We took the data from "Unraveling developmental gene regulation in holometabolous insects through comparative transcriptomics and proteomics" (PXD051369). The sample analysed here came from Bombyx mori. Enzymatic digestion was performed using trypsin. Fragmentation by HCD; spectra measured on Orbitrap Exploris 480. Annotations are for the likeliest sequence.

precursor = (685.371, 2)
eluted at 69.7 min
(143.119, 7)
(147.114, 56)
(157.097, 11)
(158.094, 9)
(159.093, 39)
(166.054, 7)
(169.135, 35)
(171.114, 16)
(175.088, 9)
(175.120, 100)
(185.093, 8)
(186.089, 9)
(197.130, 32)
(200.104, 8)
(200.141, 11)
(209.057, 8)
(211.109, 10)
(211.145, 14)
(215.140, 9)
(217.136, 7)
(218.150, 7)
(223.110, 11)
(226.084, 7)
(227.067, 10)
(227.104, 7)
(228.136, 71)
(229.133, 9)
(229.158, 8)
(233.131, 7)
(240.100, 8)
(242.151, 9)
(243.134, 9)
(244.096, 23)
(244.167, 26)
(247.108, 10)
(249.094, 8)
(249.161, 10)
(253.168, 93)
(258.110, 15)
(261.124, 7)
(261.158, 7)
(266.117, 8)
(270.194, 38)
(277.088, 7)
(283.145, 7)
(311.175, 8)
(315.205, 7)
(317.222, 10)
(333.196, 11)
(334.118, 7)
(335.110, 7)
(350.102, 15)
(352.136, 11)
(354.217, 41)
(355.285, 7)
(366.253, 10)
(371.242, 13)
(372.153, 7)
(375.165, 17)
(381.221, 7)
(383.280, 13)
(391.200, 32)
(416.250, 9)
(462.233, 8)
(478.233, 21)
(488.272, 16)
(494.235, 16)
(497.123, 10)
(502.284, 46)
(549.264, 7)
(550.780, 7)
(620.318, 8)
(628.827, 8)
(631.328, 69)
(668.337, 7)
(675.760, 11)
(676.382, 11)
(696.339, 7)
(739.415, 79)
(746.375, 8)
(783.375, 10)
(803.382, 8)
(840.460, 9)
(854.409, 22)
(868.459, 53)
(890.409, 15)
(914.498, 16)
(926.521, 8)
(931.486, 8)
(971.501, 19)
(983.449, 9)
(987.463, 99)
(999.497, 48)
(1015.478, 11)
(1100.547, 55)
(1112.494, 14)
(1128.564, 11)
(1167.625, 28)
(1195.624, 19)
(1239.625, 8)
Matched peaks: y1 +R at 175.120, y3 +PV at 371.242, y4 +M at 502.284, y5 +E at 631.328, y7 +GD at 803.382, y8 +S at 890.409, y9 +P at 987.463, y9 2+ at 494.235, y10 +L at 1100.547, y10 2+ at 550.780, y11 2+ +R at 628.827, b2 +IR at 270.194, b3 +L at 383.280, b7 at 739.415, b8 +E at 868.459, b9 +M at 999.497, b11 +PV at 1195.624, y1-NH3 at 158.094, y3-NH3 at 354.217, y11-NH3 at 1239.625, y11-NH3 2+ at 620.318, b2-NH3 at 253.168, b3-NH3 at 366.253, a3 at 355.285, a8 at 840.460, a9 at 971.501, a11 at 1167.625, internal-PS-CO at 157.097, internal-PV-CO at 169.135, internal-PS at 185.093, internal-PV at 197.130, internal-LP at 211.145
Sequences that fit:
1. IRLPSGDEMPVR 99%
Chemical formula: C58H100N18O18S | Calculated monoisotopic mass: 1368.7184 Da | Intensity explained: 54% | Bond coverage: 9 of 11 | Precursor neutral mass: 1368.727 Da